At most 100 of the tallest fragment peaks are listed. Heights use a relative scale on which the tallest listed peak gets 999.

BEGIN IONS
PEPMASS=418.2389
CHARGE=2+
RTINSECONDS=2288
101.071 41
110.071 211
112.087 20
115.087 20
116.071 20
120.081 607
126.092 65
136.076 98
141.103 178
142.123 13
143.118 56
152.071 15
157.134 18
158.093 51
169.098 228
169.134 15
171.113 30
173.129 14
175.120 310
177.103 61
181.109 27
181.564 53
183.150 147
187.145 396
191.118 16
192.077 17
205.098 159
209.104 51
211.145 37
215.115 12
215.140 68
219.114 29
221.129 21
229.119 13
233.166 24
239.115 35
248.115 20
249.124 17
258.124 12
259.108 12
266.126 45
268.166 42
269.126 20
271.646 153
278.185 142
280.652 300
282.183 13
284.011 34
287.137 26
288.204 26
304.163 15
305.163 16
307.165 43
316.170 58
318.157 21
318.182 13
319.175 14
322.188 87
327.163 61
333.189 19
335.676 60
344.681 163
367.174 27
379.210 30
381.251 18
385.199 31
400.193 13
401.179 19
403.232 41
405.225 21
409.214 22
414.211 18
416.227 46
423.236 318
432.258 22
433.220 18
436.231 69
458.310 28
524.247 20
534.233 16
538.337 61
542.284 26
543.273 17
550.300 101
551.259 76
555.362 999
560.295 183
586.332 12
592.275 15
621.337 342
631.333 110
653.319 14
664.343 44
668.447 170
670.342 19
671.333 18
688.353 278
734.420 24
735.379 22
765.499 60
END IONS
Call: TLAFVER
Confidence: secure
Runners-up: none found
Monoisotopic mass: 834.4600 Da
Precursor error: +3.9 ppm
Matched intensity: 26%
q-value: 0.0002
Protein: Cell division cycle protein CDT1 (TAH11, P47112)
Protein positions: 400-406
Species: Saccharomyces cerevisiae
Measured neutral mass: 834.463 Da
Stretches of unproven order: none
Peak annotations:
- imm(R-17), 112.087
- imm(F), 120.081
- y1-17, 158.093
- y1, 175.120
- a2, 187.145
- b2, 215.140
- b3-18, 268.166
- y2-17, 287.137
- y2, 304.163
- int AFV, 318.182
- y3, 403.232
- y4, 550.300
- y5, 621.337
- y6, 734.420

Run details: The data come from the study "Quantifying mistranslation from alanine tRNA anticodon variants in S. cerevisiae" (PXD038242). This one is from Saccharomyces cerevisiae. Experimental condition: material: cells; medium: medium lacking leucine and uracil. The peptides result from digestion with trypsin. Acquisition: HCD on Orbitrap Eclipse.